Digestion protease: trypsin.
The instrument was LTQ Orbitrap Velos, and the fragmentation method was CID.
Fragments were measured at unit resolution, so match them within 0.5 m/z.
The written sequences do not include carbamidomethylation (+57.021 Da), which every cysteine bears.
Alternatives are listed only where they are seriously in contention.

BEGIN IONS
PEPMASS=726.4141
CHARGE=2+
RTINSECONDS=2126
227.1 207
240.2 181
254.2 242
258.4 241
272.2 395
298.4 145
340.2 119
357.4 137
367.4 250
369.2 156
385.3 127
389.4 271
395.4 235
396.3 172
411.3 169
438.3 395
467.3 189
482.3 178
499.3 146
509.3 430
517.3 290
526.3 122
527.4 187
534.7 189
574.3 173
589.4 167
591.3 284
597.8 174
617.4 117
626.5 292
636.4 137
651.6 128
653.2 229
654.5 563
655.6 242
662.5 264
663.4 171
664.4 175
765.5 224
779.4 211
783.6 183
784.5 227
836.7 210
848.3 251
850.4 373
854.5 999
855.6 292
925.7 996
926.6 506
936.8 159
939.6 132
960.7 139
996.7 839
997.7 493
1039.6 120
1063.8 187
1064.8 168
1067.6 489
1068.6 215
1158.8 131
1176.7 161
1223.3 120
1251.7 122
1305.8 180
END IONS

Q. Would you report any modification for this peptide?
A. No reportable modification.

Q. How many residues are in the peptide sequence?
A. Its length is 14 residues.

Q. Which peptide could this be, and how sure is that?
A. SLALAAAAEHKLEK (0.99)

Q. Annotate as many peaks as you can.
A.
m/z 389.4: y3
m/z 517.3: y4
m/z 654.5: y5
m/z 783.6: y6
m/z 854.5: y7
m/z 925.7: y8
m/z 996.7: y9
m/z 1067.6: y10
m/z 1251.7: y12
m/z 626.5: y12++
m/z 272.2: b3
m/z 385.3: b4
m/z 527.4: b6
m/z 1063.8: b11
m/z 1176.7: b12
m/z 1305.8: b13
m/z 636.4: y5-H2O
m/z 765.5: y6-H2O
m/z 254.2: b3-H2O
m/z 367.4: b4-H2O
m/z 438.3: b5-H2O
m/z 509.3: b6-H2O
m/z 1158.8: b12-H2O
m/z 357.4: a4
m/z 655.6: y5 isotope
m/z 855.6: y7 isotope
m/z 926.6: y8 isotope
m/z 997.7: y9 isotope
m/z 1068.6: y10 isotope

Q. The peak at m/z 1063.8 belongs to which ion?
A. The ion b11 gives the peak at m/z 1063.8; it corresponds to the first 11 residues (SLALAAAAEHK), charge 1+.